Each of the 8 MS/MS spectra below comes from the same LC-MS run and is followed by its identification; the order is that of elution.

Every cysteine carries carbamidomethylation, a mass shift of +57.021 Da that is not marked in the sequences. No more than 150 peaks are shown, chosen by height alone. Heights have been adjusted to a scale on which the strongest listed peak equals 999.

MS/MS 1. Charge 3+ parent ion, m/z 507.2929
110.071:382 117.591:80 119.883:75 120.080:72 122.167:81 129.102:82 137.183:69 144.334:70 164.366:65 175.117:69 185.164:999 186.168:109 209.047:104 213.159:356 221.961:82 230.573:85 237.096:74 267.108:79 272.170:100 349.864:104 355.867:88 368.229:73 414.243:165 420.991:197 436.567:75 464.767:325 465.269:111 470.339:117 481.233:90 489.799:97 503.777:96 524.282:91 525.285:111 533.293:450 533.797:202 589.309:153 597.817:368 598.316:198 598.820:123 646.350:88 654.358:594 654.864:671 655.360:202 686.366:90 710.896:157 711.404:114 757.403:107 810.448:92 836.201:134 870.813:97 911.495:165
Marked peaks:
ion	m/z
y1	175.117
y2	272.170
y7^2+	414.243
y8^2+	464.767
y9^2+	533.293
y10^2+	597.817
y11^2+	654.358
y12^2+	710.896
b2	213.159
y7-17	810.448
y8-17	911.495
y10-17^2+	589.309
a2	185.164
internal EH	267.108
immonium H	110.071
a2 M+1	186.168
y8^2+ M+1	465.269
y9^2+ M+1	533.797
y10^2+ M+1	598.316
y10^2+ M+2	598.820
y11^2+ M+1	654.864
y11^2+ M+2	655.360
y12^2+ M+1	711.404
Assignment: VIIEHTGQTLRPR, 0.99
Calculated mass: 1518.8631 Da
Precursor mass error: -4.1 ppm
Explained intensity: 70%
Bonds covered: 8 of 12
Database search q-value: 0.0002
Residues the ladder does not order: G7-R11

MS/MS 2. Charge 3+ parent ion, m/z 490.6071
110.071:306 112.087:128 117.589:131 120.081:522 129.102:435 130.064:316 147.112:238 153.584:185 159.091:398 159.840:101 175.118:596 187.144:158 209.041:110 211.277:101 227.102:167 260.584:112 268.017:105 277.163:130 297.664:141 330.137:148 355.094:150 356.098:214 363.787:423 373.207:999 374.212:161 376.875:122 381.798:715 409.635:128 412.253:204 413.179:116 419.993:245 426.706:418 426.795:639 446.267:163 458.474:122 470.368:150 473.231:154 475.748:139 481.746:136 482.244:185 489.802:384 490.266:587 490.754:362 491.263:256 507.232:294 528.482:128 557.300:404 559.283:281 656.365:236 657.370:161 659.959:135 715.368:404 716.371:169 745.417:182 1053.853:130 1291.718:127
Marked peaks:
ion	m/z
y1	147.112
y3	373.207
y4	559.283
y6	715.368
b6	557.300
b7	656.365
y1-18	129.102
y2-17^2+	130.064
internal SGGQ	330.137
internal WPE	413.179
immonium W	159.091
y3 M+1	374.212
b7 M+1	657.370
y6 M+1	716.371
Assignment: KVSGGQVVGVWPEK, 0.90
Calculated mass: 1468.8038 Da
Precursor mass error: -3.0 ppm
Explained intensity: 31%
Bonds covered: 6 of 13
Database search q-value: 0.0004
Residues the ladder does not order: K1-Q6, G9-V10, P12-E13

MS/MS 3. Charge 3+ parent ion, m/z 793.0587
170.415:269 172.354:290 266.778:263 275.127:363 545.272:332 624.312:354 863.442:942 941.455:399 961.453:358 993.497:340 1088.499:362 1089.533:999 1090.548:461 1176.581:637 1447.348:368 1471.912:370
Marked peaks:
ion	m/z
y7	863.442
y9	1089.533
y9^2+	545.272
y10	1176.581
b7	624.312
b10	941.455
b11	1088.499
Assignment: TLHGTGGPGYFLSPEPNDRPHK, 0.90
Calculated mass: 2376.1611 Da
Precursor mass error: -2.9 ppm
Explained intensity: 57%
Bonds covered: 6 of 21
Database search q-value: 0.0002
Residues the ladder does not order: T1-G7, P8-Y10, P14-E15, P16-K22

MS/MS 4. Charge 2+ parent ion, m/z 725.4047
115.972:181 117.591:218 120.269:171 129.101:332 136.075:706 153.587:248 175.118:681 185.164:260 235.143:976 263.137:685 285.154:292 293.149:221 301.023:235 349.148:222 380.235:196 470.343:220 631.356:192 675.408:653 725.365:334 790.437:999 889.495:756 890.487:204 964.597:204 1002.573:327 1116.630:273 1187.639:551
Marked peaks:
ion	m/z
y1	175.118
y6	675.408
y7	790.437
y8	889.495
y10	1116.630
b2	263.137
a2	235.143
internal YAN	349.148
immonium Y	136.075
Assignment: VYANLVDASTLKR, 0.99
Calculated mass: 1448.7987 Da
Precursor mass error: -2.7 ppm
Explained intensity: 58%
Bonds covered: 6 of 12
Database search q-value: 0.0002
Residues the ladder does not order: V1-Y2, N4-L5, A8-K12

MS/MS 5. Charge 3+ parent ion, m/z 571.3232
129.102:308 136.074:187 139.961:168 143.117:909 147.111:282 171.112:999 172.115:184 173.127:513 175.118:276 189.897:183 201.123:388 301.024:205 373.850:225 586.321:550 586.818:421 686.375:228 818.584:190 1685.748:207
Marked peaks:
ion	m/z
y1	147.111
y6	686.375
y10^2+	586.321
b2	171.112
y1-18	129.102
a2	143.117
internal VT-28	173.127
internal VT	201.123
immonium Y	136.074
b2 M+1	172.115
y10^2+ M+1	586.818
Assignment: GLVAVTPPYKPALEEK, 0.90
Calculated mass: 1710.9556 Da
Precursor mass error: -4.6 ppm
Explained intensity: 77%
Bonds covered: 4 of 15
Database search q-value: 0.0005
Residues the ladder does not order: G1-L2, V3-T6, P7-K10, P11-E15

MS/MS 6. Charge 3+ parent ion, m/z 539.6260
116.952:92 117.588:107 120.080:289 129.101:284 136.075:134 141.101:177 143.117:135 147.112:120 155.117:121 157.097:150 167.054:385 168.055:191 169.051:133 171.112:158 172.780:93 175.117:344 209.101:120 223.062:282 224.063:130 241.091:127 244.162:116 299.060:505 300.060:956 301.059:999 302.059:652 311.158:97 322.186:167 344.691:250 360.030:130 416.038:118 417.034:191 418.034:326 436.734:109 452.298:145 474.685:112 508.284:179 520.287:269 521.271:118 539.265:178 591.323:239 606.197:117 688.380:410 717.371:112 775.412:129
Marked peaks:
ion	m/z
y1	175.117
y4	520.287
y5	591.323
y6	688.380
y6^2+	344.691
y7	775.412
Assignment: ETAKEIGISPATLMR, 0.90
Calculated mass: 1615.8603 Da
Precursor mass error: -2.6 ppm
Explained intensity: 16%
Bonds covered: 5 of 14
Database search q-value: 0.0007
Residues the ladder does not order: E1-I8, T12-M14

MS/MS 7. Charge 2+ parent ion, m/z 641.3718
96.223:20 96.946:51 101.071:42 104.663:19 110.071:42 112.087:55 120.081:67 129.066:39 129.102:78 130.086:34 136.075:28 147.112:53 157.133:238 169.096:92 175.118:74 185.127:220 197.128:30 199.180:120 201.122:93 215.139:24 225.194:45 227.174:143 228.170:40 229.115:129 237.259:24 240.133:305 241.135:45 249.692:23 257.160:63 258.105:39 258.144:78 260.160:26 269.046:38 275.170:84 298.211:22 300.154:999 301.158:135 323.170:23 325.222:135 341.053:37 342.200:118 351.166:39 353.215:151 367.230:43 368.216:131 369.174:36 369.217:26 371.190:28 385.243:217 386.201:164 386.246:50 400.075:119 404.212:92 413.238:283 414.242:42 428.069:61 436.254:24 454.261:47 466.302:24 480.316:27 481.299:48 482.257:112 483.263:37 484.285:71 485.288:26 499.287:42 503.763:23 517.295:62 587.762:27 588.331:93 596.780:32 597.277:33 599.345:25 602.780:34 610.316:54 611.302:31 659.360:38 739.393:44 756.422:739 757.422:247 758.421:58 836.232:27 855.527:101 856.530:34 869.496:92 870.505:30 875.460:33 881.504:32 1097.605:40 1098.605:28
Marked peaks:
ion	m/z
y1	147.112
y2	275.170
y3	404.212
y4	517.295
y5	588.331
y6	659.360
y7	756.422
y8	869.496
y10	1097.605
b2	185.127
b3	300.154
b4	413.238
y1-18	129.102
y1-17	130.086
y2-18	257.160
y2-17	258.144
y3-18	386.201
y4-18	499.287
y7-17	739.393
a2	157.133
a4	385.243
internal PA	169.096
internal LL-28	199.180
internal DL-28	201.122
internal LL	227.174
internal DL	229.115
internal PAA	240.133
internal EQ	258.105
internal DLL	342.200
internal LPAA	353.215
internal IEQ	371.190
internal PAAIE	482.257
internal PAAIEQ	610.316
immonium Q	101.071
internal PAA M+1	241.135
b3 M+1	301.158
a4 M+1	386.246
b4 M+1	414.242
internal PAAIE M+1	483.263
y7 M+1	757.422
y7 M+2	758.421
y8 M+1	870.505
y10 M+1	1098.605
Assignment: LADLLPAAIEQK, 0.99
Calculated mass: 1280.7340 Da
Precursor mass error: -3.9 ppm
Explained intensity: 74%
Bonds covered: 10 of 11
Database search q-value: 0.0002
Residues the ladder does not order: L1-A2

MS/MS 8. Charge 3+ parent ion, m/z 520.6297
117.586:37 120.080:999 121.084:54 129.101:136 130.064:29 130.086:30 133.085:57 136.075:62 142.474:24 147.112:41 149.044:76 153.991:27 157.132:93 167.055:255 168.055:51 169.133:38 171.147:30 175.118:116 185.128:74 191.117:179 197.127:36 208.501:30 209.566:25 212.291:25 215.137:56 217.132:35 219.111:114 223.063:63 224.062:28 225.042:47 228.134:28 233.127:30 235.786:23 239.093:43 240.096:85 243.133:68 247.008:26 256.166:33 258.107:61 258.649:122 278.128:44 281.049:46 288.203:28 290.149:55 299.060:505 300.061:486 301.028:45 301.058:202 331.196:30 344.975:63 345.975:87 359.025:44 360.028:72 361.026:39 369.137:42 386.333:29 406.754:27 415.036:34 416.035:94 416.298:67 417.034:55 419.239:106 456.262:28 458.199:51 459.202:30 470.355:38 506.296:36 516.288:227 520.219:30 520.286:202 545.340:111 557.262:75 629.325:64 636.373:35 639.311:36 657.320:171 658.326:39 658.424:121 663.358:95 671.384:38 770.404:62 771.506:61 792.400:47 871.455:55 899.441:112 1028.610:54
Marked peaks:
ion	m/z
y1	147.112
y3	416.298
y4	545.340
y5	658.424
y6	771.506
y8	1028.610
y11^2+	671.384
b2	219.111
b3	290.149
y1-18	129.101
y1-17	130.086
y8-17^2+	506.296
a2	191.117
internal AAL	256.166
immonium F	120.080
immonium F M+1	121.084
Assignment: FAALEQELIELRK, 0.99
Calculated mass: 1558.8719 Da
Precursor mass error: -3.0 ppm
Explained intensity: 29%
Bonds covered: 8 of 12
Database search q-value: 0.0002
Residues the ladder does not order: F1-A2, L4-E5, Q6-E7, L11-R12
Likely interfering peptide: ERLEEIEFPPFR, 3+, precursor 521.27. Ions: y1 175.118, y3 419.239, y4 516.288, b5 657.320, y5 663.358, b6 770.404, y6 792.400, b7 899.441

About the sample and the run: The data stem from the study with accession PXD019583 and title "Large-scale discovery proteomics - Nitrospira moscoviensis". Biological source: Nitrospira moscoviensis. Recorded for this sample: run type: fraction series; strain: M-1; genome: NZ_CP011801.1; material: cells; medium: NOB mineral salts medium with nitrite; setting: membrane bioreactor, steady state; extract: soluble protein fraction, high pH reversed-phase fractionated; fraction: high pH fraction 5. Cleaved with trypsin. Acquisition was done on Q Exactive.